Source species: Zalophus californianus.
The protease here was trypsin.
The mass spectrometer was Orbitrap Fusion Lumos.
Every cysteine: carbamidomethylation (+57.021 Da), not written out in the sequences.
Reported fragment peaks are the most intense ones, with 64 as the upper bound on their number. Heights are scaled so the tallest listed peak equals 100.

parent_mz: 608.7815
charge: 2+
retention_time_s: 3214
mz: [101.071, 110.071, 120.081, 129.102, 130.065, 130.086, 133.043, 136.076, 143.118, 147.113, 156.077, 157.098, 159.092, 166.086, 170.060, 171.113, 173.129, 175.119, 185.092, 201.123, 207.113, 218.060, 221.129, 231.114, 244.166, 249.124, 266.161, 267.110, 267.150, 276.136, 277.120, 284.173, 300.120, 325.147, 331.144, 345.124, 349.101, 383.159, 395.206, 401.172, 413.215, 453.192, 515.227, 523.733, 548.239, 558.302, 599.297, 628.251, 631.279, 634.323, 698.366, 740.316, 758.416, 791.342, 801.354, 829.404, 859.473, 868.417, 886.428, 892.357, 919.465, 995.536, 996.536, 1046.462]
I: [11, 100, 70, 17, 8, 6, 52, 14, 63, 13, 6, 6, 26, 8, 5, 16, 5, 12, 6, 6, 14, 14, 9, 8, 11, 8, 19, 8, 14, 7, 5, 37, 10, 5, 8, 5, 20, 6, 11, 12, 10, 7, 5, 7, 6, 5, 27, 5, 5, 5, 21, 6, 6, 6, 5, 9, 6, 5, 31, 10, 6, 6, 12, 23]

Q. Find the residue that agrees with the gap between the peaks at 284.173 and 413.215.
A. Subtraction gives 129.042, which matches the residue mass of glutamate (E) (129.043).

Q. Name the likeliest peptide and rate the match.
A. GLCGMVWEHK
ID confidence: 0.99

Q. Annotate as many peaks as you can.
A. 147.113: y(1), 284.173: y(2), 413.215: y(3), 599.297: y(4), 698.366: y(5), 829.404: y(6), 886.428: y(7), 1046.462: y(8), 523.733: y(8)++, 171.113: b(2), 331.144: b(3), 129.102: y(1)-H2O, 130.086: y(1)-NH3, 266.161: y(2)-H2O, 395.206: y(3)-H2O, 868.417: y(7)-H2O, 143.118: a(2), 218.060: int. CG, 267.110: int. EH, 349.101: int. CGM, 453.192: int. WEH, 110.071: imm H, 133.043: imm C(cam), 159.092: imm W

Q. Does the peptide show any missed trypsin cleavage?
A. Missed cleavages: none.

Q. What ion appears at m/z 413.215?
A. m/z 413.215 = y(3); the last 3 residues (EHK), charge 1+.

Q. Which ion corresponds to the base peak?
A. The ion imm H accounts for m/z 110.071: the immonium ion of histidine.